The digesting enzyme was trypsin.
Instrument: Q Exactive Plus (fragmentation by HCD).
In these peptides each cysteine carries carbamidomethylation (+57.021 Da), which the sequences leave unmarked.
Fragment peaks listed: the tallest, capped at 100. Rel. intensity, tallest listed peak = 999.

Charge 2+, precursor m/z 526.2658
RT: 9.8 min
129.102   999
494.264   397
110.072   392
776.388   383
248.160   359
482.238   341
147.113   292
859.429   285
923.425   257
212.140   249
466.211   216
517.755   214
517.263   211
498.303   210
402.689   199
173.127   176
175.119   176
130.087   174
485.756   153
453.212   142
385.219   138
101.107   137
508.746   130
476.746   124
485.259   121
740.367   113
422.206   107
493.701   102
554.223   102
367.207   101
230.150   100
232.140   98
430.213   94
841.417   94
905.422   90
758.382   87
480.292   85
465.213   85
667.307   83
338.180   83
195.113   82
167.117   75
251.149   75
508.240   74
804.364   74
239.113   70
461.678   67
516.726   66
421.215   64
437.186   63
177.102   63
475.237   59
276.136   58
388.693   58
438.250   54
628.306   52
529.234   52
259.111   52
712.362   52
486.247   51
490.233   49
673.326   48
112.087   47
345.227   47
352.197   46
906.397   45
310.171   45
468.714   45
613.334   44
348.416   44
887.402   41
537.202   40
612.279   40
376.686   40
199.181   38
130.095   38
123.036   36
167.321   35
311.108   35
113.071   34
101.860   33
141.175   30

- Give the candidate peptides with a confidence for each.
  KM(ox)YDIHTK, high

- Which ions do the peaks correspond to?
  {"129.102": "y1-H2O", "494.264": "p-CH4SO++", "110.072": "imm H", "776.388": "y6", "248.160": "y2", "147.113": "y1", "859.429": "y7-CH4SO", "923.425": "y7", "212.140": "b2-CH4SO", "517.755": "p-NH3++", "517.263": "p-H2O++", "498.303": "y4", "402.689": "b6++", "130.087": "y1-NH3", "453.212": "b7++", "385.219": "y3", "101.107": "a1", "740.367": "b6-CH4SO", "554.223": "b4", "367.207": "y3-H2O", "230.150": "y2-H2O", "841.417": "b7-CH4SO", "905.422": "b7", "758.382": "y6-H2O", "480.292": "y4-H2O", "667.307": "b5", "251.149": "int IH", "804.364": "b6", "239.113": "int HT", "276.136": "b2", "259.111": "b2-NH3", "352.197": "int IHT", "906.397": "y7-NH3", "613.334": "y5", "887.402": "b7-H2O", "537.202": "b4-NH3", "311.108": "int M(ox)Y"}